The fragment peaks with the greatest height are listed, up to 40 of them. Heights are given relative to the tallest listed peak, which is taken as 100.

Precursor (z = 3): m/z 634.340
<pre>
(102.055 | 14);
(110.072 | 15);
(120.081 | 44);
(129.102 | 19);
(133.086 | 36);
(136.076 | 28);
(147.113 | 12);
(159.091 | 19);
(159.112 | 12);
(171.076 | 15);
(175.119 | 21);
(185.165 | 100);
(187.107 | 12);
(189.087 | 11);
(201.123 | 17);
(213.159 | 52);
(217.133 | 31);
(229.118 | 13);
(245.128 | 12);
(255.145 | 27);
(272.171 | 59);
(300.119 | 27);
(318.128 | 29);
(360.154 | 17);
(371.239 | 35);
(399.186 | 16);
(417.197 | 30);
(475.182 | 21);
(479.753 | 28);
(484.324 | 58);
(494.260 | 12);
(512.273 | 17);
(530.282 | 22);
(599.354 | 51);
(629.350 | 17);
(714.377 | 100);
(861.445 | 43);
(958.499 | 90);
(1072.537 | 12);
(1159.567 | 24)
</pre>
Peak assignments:
175.119: y1
272.171: y2
371.239: y3
484.324: y4
599.354: y5
714.377: y6
861.445: y7
958.499: y8
479.753: y8^2
1072.537: y9
1159.567: y10
213.159: b2
530.282: b5
629.350: b6
255.145: y2-NH3
512.273: b5-H2O
185.165: a2
159.112: internal VS-CO
171.076: internal ST-H2O
187.107: internal VS
189.087: internal ST
201.123: internal LS
217.133: internal PF-CO
229.118: internal EV
245.128: internal PF
300.119: internal STE-H2O
318.128: internal STE
360.154: internal PFD
417.197: internal VSTE
475.182: internal PFDD
102.055: imm. E
120.081: imm. F
Interpretation: IVSTEVLSNPFDDIVPR
ID confidence: 99%
Bonds covered: 13 of 16
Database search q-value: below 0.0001
Organism: Drosophila melanogaster
Measured neutral mass: 1899.998 Da

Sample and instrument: Organism: Drosophila melanogaster. The proteins underwent trypsin digestion. These are HCD spectra acquired on Q Exactive.